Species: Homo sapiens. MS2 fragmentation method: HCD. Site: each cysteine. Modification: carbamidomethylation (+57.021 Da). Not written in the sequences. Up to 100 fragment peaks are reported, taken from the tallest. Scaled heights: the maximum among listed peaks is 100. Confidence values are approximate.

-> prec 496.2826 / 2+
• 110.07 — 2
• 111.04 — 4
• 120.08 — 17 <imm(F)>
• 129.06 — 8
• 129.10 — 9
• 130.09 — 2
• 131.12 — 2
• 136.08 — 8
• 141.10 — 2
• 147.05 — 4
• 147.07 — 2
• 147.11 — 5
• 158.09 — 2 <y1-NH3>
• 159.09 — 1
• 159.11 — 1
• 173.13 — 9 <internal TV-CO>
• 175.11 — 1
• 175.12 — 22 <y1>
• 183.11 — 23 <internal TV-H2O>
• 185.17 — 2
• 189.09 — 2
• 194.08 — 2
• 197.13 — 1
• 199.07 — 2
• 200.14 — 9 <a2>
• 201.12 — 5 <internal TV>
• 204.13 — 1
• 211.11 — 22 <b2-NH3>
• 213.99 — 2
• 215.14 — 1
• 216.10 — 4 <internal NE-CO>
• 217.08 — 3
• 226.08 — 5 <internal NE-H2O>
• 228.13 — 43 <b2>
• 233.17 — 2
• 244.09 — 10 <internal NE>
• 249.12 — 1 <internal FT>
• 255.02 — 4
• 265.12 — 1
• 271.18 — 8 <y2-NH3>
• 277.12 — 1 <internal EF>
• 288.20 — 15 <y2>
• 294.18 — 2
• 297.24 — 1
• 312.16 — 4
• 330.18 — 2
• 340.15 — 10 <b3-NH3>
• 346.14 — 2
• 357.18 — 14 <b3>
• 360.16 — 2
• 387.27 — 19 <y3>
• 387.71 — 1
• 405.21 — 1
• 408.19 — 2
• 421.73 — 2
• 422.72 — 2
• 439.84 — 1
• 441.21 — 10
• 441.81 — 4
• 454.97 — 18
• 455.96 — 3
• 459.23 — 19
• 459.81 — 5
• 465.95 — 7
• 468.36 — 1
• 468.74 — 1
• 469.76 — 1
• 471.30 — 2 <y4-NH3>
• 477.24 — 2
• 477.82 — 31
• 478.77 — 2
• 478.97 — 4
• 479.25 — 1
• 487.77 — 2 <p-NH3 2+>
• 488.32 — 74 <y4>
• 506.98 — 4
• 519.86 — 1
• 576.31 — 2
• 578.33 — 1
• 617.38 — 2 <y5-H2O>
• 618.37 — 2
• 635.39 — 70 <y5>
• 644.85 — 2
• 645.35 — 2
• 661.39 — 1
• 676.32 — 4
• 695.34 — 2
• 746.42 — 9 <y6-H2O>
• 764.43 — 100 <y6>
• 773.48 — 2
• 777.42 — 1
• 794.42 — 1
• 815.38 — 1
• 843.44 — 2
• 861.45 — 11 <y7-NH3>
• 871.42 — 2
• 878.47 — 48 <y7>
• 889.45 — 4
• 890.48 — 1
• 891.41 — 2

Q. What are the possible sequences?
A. LNEFTVIR [0.99]

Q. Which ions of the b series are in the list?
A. b2 and b3.